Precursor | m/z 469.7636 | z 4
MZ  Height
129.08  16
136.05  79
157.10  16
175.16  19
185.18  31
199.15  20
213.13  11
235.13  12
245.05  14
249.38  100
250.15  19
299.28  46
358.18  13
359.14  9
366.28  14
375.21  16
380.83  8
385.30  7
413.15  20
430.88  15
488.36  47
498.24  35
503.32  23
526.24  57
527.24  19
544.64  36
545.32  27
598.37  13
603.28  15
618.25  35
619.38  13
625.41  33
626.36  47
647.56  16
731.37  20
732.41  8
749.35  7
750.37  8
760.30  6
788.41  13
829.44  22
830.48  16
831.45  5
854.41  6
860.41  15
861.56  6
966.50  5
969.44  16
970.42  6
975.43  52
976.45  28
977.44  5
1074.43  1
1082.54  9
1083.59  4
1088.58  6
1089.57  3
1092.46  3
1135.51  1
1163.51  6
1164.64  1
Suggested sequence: AQRGIVYIDEIDKISR (firm, 99%)
Modifications: none; Molecular formula: C82H138N24O26; Calculated monoisotopic mass: 1875.0214 Da; Share of listed intensity explained: 59%; Backbone bonds with an ion: 11 of 15; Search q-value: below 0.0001; Residues the ladder does not order: A1-G4, I14-S15
Annotation: 136.05 -> imm. Y; 526.24 -> b_5; 975.43 -> y_8; 488.36 -> y_8++; 626.36 -> y_10++; 544.64 -> y_9++; 618.25 -> y_5; 498.24 -> a_5; 625.41 -> b_6; 976.45 -> y_8 isotope; 503.32 -> y_4; 413.15 -> b_4; 731.37 -> y_6; 175.16 -> y_1; 527.24 -> b_5 isotope; 157.10 -> y_1-H2O; 375.21 -> y_3; 430.88 -> y_7++; 860.41 -> y_7; 245.05 -> y_2-NH3; 366.28 -> y_6++; 788.41 -> b_7; 619.38 -> y_5 isotope; 358.18 -> y_3-NH3; 1088.58 -> y_9; 861.56 -> y_7 isotope; 1089.57 -> y_9 isotope

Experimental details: Digestion of the proteins employed trypsin. How were the spectra acquired? On Orbitrap Fusion, using HCD. Fragments were measured at unit resolution, so match them within 0.5 m/z.